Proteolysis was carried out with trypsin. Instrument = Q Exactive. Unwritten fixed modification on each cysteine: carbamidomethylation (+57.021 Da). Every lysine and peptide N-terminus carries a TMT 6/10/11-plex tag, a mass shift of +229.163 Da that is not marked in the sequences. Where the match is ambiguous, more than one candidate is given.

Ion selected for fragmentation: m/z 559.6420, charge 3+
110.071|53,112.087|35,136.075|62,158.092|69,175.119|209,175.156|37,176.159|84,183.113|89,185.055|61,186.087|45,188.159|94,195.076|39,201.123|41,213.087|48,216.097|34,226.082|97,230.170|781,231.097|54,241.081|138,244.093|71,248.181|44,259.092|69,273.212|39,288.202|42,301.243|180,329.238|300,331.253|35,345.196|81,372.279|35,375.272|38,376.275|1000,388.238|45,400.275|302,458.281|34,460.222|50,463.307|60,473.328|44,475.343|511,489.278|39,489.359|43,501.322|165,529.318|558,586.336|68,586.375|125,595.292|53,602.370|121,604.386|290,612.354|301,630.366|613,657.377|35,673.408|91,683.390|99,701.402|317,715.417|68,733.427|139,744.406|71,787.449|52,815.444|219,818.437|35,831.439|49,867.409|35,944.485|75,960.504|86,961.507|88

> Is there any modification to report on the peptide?
None to report.

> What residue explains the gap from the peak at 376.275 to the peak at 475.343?
With a residue mass of 99.068, valine (V) matches the gap of 99.068.

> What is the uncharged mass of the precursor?
1675.904 Da, where the mass equals 3 times (m/z − 1.00728).

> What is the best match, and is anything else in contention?
- VAETANEEEVK (0.99)

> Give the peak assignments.
* 158.092 = internal-AN-CO
* 186.087 = internal-AN
* 213.087 = internal-ET-H2O
* 216.097 = internal-NE-CO
* 226.082 = internal-NE-H2O
* 230.170 = whole tag
* 231.097 = internal-ET
* 241.081 = internal-EE-H2O
* 244.093 = internal-NE
* 259.092 = internal-EE
* 301.243 = a1+
* 329.238 = b1+
* 372.279 = a2+
* 376.275 = y1+
* 400.275 = b2+
* 475.343 = y2+
* 501.322 = a3+
* 529.318 = b3+
* 586.375 = y3-H2O+
* 602.370 = a4+
* 604.386 = y3+
* 612.354 = b4-H2O+
* 630.366 = b4+
* 673.408 = a5+
* 683.390 = b5-H2O+
* 701.402 = b5+
* 715.417 = y4-H2O+
* 733.427 = y4+
* 787.449 = a6+
* 815.444 = b6+
* 944.485 = b7+

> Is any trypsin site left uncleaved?
Count: 0.

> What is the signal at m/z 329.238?
m/z 329.238, ion b1+, the first residue (V), charge 1+.

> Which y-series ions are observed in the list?
y1, y2, y3 and y4.